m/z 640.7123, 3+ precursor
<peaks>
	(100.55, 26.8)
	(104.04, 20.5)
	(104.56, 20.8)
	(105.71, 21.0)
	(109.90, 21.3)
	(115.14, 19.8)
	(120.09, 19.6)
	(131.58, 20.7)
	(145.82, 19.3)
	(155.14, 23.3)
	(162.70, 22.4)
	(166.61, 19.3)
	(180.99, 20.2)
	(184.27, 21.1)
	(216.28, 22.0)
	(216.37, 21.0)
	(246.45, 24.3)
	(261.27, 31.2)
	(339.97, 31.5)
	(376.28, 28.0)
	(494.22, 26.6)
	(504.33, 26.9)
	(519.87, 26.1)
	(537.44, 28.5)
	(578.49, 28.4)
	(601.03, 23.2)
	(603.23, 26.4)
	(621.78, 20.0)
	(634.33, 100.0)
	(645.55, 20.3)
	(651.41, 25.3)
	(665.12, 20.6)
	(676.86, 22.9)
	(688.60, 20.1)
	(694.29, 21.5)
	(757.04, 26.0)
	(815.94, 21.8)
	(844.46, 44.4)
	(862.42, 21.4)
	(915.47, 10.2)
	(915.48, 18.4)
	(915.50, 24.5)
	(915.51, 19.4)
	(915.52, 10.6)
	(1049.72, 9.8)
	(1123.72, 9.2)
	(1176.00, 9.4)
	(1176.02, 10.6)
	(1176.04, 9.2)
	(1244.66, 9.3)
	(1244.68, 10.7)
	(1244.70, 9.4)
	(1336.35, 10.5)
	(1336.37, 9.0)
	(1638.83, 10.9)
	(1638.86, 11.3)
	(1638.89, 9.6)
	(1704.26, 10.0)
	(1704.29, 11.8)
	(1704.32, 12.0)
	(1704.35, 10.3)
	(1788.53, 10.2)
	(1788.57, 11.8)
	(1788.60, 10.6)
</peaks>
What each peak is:
- 376.28: y1
- 504.33: y2
- 634.33: b3
- 651.41: y3
- 844.46: b5
- 915.50: b6
Assignment: (tmt)-C(cam)LMPIAIQLFQK(tmt), 99%
Modifications: a TMT 6/10/11-plex tag on the N-terminus, carbamidomethylation on C1 and a TMT 6/10/11-plex tag on K12
Calculated monoisotopic mass: 1919.1142 Da
Share of listed intensity explained: 19%
Cleavages seen: 6 of 11
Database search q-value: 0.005

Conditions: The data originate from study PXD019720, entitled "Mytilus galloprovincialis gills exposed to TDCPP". In terms of species, the sample is from Mytilus galloprovincialis. Sample conditions: run type: fraction series; material: gills; mixed conditions: control, solvent control (acetone) and TDCPP 10 µg/L at 7 and 28 days; extract: high pH reversed-phase peptide fraction; fraction: fraction 8. Protease used: trypsin. Tandem mass spectra were obtained on LTQ Orbitrap Elite.